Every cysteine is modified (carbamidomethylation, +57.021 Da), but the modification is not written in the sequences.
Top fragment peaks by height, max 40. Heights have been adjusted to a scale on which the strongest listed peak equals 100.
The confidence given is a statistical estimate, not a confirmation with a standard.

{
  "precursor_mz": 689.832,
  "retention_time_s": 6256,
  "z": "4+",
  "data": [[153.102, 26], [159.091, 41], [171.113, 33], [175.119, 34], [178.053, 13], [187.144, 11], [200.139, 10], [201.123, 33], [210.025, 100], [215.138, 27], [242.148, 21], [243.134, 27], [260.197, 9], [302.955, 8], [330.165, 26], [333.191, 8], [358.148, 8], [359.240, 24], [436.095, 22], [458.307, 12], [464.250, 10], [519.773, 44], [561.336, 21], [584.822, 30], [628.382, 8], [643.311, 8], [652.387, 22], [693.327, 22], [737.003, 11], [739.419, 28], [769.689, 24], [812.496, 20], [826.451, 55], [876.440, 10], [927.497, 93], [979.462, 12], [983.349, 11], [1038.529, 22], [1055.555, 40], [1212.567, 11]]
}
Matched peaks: y1 (175.119), y3 (359.240), y4 (458.307), y6 (652.387), y7 (739.419), y8 (826.451), y9 (927.497), y9^2+ (464.250), y10 (1055.555), y11^2+ (584.822), b2 (171.113), b8 (983.349), y10-NH3 (1038.529), y10-NH3^2+ (519.773), b2-H2O (153.102), internal SL (201.123), internal LE-CO (215.138), internal LQ (242.148), internal LE (243.134), internal SLE (330.165), internal CCD (436.095)
Sequence: AVFTECCDYSLELLQTSSGHVLAR, 0.99
Mods: only the fixed ones
Formula: C118H186N32O40S2
Theoretical neutral mass: 2755.2946 Da
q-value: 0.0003
Protein: Complement C5 isoform X1 (c5, A0A1S3PRG9)
Protein positions: 735-758

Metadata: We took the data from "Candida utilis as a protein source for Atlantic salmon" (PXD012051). Organism(s): Salmo salar. Sample details: material: blood plasma. Proteins were digested with trypsin. Spectrometer: Q Exactive.